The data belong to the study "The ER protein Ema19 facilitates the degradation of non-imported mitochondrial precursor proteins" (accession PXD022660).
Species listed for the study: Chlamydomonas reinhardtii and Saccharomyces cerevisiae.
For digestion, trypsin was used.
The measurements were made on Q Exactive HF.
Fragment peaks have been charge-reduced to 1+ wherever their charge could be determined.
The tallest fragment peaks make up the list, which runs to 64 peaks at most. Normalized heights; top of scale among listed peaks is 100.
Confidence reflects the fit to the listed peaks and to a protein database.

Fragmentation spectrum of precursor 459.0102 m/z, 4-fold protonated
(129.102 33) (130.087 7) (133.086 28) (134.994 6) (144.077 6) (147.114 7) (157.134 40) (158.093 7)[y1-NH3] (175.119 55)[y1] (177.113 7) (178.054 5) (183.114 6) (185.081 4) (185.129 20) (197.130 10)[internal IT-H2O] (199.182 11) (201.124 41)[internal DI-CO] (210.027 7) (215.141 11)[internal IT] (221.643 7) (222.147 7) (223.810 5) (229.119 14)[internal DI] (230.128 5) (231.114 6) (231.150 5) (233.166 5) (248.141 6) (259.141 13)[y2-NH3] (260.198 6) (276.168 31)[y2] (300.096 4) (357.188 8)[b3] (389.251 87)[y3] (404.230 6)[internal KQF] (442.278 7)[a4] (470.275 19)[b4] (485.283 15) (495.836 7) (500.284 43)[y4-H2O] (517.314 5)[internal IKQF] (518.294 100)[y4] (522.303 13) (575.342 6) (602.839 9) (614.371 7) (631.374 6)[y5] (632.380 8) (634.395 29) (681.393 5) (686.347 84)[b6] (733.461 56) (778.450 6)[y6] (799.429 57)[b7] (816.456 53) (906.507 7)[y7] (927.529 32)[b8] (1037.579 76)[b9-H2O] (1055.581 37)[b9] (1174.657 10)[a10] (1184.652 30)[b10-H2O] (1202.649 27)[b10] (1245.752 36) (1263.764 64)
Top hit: AREITDIKQFLELTR
Match confidence: confident
Other contenders: none close
Theoretical neutral mass: 1832.0156 Da
Precursor mass error: -2.1 ppm
Matched intensity: 60%
Bonds covered: 11 of 14
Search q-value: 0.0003